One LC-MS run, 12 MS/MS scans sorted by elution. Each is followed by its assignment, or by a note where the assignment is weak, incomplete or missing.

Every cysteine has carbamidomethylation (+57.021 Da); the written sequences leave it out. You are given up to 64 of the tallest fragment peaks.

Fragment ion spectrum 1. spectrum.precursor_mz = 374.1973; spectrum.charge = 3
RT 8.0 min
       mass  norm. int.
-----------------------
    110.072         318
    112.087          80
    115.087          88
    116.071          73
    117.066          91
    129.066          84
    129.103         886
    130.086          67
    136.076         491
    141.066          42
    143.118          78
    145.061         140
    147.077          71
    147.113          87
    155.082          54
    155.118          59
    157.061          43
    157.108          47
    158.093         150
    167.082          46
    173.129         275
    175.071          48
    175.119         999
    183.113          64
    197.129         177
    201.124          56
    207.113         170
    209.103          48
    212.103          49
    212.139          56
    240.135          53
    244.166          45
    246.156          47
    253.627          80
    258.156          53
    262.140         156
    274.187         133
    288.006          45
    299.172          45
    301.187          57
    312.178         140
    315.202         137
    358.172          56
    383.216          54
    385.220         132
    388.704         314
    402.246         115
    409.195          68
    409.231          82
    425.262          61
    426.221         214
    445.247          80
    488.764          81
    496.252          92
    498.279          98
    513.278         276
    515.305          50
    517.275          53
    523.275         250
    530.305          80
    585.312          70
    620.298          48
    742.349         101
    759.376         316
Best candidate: SGSISSSPSRR - 0.99
Peaks accounted for: 112.087: immonium R-17; 117.066: a2; 145.061: b2; 157.108: y1-18; 158.093: y1-17; 175.119: y1; 258.156: y4^2; 388.704: y7^2; 445.247: y8^2; 488.764: y9^2; 498.279: y4-17; 515.305: y4; 517.275: y10^2; 585.312: y5-17; 759.376: y7-17

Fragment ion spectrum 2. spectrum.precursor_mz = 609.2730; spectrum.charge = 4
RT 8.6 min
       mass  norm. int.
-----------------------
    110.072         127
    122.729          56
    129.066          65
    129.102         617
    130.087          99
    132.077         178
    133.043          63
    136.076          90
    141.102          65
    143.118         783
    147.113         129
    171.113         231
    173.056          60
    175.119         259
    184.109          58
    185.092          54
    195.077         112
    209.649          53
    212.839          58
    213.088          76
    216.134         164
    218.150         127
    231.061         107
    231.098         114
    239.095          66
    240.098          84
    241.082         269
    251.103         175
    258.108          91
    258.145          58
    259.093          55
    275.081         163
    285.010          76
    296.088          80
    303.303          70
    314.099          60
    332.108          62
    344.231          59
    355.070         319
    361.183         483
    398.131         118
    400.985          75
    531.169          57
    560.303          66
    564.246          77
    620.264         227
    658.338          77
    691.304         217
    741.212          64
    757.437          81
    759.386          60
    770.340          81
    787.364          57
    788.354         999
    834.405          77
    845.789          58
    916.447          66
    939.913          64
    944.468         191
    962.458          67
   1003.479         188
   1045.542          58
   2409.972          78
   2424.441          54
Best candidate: AVEEQGDDQDSEKSKPAGSDGER - 0.90
Peaks accounted for: 143.118: a2; 171.113: b2; 175.119: y1; 314.099: internal-DSE-18; 332.108: internal-DSE; 344.231: internal-KSK; 361.183: y3; 620.264: y6; 691.304: y7; 770.340: y8-18; 787.364: y15-17^2; 788.354: y8; 916.447: y9; 1003.479: y10

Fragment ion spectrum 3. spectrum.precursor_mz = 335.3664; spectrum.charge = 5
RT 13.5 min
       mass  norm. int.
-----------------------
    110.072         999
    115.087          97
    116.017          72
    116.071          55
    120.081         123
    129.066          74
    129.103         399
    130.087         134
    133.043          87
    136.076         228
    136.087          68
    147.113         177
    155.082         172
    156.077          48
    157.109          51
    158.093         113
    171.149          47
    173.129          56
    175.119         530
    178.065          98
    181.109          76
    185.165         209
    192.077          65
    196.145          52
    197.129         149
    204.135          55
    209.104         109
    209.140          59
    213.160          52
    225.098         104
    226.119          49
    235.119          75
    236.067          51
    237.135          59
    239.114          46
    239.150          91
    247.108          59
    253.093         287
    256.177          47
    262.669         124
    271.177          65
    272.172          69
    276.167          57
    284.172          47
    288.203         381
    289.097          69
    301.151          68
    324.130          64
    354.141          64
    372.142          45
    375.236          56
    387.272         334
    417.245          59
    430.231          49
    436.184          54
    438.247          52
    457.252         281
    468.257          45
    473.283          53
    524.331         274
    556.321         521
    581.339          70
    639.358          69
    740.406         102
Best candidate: ACQIAHDHTDHVIR - 0.90
Peaks accounted for: 110.072: immonium H; 133.043: immonium C(cam); 157.109: y1-18; 158.093: y1-17; 175.119: y1; 262.669: y4^2; 271.177: y2-17; 288.203: y2; 324.130: internal-AHD; 354.141: internal-DHT; 387.272: y3; 430.231: y7-18^2; 524.331: y4; 639.358: y5; 740.406: y6

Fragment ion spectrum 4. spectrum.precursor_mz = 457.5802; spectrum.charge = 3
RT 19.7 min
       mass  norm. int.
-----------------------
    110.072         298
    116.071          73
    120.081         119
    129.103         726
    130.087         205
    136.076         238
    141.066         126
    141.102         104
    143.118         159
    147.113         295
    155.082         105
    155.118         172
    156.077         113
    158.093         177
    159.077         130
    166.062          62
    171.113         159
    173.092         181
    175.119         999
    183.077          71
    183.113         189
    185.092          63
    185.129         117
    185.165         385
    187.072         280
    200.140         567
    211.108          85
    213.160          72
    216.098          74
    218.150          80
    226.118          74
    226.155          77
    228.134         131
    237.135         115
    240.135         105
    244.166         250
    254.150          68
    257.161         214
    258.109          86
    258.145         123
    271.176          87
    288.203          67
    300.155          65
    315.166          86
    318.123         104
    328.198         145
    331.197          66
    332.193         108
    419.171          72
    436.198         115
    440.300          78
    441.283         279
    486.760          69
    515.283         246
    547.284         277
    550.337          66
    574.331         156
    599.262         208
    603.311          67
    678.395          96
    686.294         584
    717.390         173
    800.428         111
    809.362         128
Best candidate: VAEKEEGLPSSPK - 0.90
Peaks accounted for: 129.103: y1-18; 130.087: y1-17; 143.118: a2; 147.113: y1; 171.113: b2; 226.155: y2-18; 244.166: y2; 258.145: y5^2; 300.155: b3; 331.197: y3; 515.283: y5

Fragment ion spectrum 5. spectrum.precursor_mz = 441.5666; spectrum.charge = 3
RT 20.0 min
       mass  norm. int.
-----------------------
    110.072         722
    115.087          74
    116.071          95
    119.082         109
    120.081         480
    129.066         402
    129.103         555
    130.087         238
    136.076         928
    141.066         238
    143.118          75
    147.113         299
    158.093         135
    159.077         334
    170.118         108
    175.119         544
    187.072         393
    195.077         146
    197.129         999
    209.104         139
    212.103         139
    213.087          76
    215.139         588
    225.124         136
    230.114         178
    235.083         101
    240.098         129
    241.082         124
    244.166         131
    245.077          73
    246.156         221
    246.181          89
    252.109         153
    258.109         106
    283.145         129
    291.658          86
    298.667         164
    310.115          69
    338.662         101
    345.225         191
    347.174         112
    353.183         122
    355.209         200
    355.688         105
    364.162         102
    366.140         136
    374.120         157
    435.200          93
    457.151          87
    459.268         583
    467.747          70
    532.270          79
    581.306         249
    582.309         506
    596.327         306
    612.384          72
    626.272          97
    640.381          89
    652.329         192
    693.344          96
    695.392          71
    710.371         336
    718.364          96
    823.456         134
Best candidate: EIQEINHNVAR - 0.98
Peaks accounted for: 110.072: immonium H; 158.093: y1-17; 175.119: y1; 215.139: a2; 225.124: b2-18; 246.156: y2; 298.667: y5^2; 345.225: y3; 347.174: y6-17^2; 353.183: b3-18; 355.688: y6^2; 459.268: y4; 467.747: y8-18^2; 532.270: y9-17^2; 596.327: y5; 693.344: y6-17; 710.371: y6; 823.456: y7

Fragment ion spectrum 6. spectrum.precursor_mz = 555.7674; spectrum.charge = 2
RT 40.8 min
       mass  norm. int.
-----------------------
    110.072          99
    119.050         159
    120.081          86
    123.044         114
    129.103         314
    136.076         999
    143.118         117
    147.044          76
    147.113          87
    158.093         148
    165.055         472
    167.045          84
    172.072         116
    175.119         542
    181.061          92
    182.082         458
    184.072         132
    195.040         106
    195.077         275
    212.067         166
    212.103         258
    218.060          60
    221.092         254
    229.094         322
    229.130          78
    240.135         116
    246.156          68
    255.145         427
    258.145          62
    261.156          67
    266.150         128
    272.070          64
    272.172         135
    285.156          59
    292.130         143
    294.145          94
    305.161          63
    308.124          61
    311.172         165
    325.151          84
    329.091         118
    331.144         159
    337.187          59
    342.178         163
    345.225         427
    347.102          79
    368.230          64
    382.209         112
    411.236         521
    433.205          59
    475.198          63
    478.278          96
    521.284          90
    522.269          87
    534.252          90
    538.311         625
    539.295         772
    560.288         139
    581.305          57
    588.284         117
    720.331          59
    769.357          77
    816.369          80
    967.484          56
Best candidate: YGAVWTGDNK - 0.95
Peaks accounted for: 129.103: y1-18; 136.076: immonium Y; 147.113: y1; 221.092: b2; 261.156: y2; 292.130: b3; 433.205: y4; 534.252: y5; 720.331: y6

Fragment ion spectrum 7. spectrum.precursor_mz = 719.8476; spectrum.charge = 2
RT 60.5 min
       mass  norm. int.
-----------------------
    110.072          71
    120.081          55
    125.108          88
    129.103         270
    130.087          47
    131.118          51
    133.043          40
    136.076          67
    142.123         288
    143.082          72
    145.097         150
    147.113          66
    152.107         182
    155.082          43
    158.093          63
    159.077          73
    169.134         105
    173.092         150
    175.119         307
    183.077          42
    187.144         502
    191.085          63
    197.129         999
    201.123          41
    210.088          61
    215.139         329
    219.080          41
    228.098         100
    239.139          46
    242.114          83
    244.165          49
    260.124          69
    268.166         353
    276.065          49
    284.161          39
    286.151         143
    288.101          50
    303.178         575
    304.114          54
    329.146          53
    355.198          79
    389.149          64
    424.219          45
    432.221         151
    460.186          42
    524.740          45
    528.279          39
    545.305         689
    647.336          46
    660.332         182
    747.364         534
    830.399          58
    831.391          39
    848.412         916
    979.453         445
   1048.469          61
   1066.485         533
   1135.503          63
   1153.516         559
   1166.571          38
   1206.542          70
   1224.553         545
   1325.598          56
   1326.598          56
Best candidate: LTASSMTSDLEQR - 0.99
Peaks accounted for: 145.097: internal-TA-28; 155.082: internal-TA-18; 158.093: y1-17; 159.077: internal-AS; 173.092: internal-TA; 175.119: y1; 187.144: a2; 191.085: internal-SM-28; 197.129: b2-18; 215.139: b2; 219.080: internal-SM; 242.114: internal-TAS-18; 260.124: internal-TAS; 268.166: b3-18; 286.151: y2-17; 303.178: y2; 304.114: internal-TSD; 355.198: b4-18; 432.221: y3; 524.740: y9-18^2; 528.279: y4-17; 545.305: y4; 660.332: y5; 747.364: y6; 830.399: y7-18; 831.391: y7-17; 848.412: y7; 979.453: y8; 1048.469: y9-18; 1066.485: y9; 1135.503: y10-18; 1153.516: y10; 1206.542: y11-18; 1224.553: y11; 1325.598: y12; 1326.598: y12 13C

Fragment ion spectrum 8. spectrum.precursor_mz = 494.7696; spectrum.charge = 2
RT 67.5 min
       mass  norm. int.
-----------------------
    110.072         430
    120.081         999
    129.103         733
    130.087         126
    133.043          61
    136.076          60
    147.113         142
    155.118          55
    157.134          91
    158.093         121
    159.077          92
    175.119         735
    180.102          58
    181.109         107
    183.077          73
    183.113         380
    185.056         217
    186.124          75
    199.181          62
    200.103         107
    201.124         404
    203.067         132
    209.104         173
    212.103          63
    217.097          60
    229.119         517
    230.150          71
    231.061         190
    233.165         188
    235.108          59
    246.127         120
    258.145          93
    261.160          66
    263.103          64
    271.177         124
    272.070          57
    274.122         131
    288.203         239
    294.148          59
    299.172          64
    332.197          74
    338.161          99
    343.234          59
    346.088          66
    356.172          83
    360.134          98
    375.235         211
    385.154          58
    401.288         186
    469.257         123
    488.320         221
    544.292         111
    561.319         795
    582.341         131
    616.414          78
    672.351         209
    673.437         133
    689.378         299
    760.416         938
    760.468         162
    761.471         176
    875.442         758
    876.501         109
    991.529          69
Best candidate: LDAQCLLR - 0.99
Peaks accounted for: 133.043: immonium C(cam); 158.093: y1-17; 175.119: y1; 200.103: internal-AQ; 201.124: a2; 229.119: b2; 246.127: internal-CL-28; 271.177: y2-17; 274.122: internal-CL; 288.203: y2; 360.134: internal-AQC; 401.288: y3; 544.292: y4-17; 561.319: y4; 672.351: y5-17; 689.378: y5; 760.416: y6; 875.442: y7
Looks chimeric with: LFDDDDSGKISLR (3+), giving 261.160: b2; 375.235: y3; 488.320: y4; 616.414: y5; 673.437: y6; 760.468: y7

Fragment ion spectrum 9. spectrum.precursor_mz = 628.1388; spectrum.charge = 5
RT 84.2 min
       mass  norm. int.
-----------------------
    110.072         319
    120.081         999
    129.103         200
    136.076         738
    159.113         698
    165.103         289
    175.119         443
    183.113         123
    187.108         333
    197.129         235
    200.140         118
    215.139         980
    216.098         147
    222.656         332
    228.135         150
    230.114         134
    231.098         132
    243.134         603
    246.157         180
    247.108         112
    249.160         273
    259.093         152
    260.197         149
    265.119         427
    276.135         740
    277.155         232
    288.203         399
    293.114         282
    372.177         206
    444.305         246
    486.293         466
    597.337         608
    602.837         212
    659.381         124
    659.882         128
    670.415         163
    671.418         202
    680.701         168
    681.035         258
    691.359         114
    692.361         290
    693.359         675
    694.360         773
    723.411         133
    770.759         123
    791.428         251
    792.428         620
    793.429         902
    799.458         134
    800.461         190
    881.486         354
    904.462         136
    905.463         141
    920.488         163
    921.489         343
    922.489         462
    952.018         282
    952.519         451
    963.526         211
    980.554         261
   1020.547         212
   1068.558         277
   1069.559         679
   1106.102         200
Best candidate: IEELNTQVAVHSEQIQISKTEVTDLRR - 0.90
Peaks accounted for: 110.072: immonium H; 175.119: y1; 215.139: a2; 222.656: y3^2; 243.134: b2; 372.177: b3; 444.305: y3; 602.837: y10^2; 659.381: y11^2; 659.882: y11^2 13C; 680.701: y17^3; 681.035: y17^3 13C; 723.411: y12^2; 952.018: y16^2; 952.519: y16^2 13C; 1020.547: y17^2

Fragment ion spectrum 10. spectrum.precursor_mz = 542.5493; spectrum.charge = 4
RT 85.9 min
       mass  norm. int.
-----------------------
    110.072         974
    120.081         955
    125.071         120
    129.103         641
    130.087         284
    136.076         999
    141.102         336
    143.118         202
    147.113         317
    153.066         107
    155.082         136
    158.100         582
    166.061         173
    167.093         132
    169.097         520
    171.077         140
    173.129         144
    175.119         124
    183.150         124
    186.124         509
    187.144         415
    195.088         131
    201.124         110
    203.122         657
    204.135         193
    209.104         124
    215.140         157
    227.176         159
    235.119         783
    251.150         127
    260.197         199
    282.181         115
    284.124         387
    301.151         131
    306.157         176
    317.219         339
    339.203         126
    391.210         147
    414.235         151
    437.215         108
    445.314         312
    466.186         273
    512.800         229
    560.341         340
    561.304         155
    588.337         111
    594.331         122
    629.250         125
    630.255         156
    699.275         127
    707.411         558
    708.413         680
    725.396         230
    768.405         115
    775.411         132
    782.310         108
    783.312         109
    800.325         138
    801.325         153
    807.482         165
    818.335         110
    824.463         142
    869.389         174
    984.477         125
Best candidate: MVELGHPAIGPIQVHQEALK - 0.90
Peaks accounted for: 110.072: immonium H; 129.103: y1-18; 130.087: y1-17; 147.113: y1; 203.122: a2; 260.197: y2; 588.337: y5; 725.396: y6; 824.463: y7

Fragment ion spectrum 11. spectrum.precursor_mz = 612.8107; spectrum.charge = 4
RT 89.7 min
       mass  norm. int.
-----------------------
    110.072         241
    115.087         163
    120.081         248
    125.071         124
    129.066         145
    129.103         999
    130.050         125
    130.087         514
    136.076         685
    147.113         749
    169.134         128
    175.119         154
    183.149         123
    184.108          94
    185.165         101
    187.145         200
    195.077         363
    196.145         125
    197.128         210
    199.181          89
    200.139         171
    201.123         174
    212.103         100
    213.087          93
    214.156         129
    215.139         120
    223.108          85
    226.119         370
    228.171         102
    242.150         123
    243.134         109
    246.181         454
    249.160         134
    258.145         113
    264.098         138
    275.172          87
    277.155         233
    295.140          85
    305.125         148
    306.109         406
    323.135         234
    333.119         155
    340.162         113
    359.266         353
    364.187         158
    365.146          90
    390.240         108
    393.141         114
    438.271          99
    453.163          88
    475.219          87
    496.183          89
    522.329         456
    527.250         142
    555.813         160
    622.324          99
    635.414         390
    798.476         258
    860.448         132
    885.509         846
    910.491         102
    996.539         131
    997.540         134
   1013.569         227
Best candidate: QLLQETEMMKEQVNDLDKQK - 0.60 or another sequence or form - 0.40
Peaks accounted for: 129.103: y1-18; 130.087: y1-17; 147.113: y1; 214.156: a2; 242.150: b2; 258.145: y2-17; 275.172: y2; 860.448: y7
Looks chimeric with: NPQSYLYLVK (2+), giving 212.103: b2; 246.181: y2; 340.162: b3; 359.266: y3; 522.329: y4; 635.414: y5; 798.476: y6; 885.509: y7; 1013.569: y8

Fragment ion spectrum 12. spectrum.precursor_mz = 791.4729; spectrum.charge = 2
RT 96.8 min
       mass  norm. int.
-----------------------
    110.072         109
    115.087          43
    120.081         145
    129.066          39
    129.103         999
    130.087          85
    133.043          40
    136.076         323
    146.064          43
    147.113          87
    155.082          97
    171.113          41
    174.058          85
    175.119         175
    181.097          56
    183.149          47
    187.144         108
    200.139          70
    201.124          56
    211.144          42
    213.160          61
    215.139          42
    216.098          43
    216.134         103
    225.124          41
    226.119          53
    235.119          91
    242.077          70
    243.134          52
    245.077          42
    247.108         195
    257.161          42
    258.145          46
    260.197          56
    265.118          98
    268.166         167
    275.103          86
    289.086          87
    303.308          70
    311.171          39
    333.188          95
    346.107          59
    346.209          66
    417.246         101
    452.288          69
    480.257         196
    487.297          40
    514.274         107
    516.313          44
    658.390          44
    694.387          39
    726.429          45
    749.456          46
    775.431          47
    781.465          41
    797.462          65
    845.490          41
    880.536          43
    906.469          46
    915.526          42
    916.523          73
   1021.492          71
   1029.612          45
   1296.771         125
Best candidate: ASKPGLLASVAAVAAQK - 0.90
Peaks accounted for: 129.103: y1-18; 130.087: y1-17; 147.113: y1; 257.161: y2-18; 258.145: y2-17; 346.209: y3; 417.246: y4; 516.313: y5; 658.390: y7; 915.526: y10

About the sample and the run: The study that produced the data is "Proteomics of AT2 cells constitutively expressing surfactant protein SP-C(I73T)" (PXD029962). Sample from Mus musculus. Experimental condition: strain: C57BL/6J; material: isolated lung alveolar type 2 cells; genotype: wild type (WT/CreERT). The proteins had been digested by trypsin. Instrument: Q Exactive HF (fragmentation by HCD).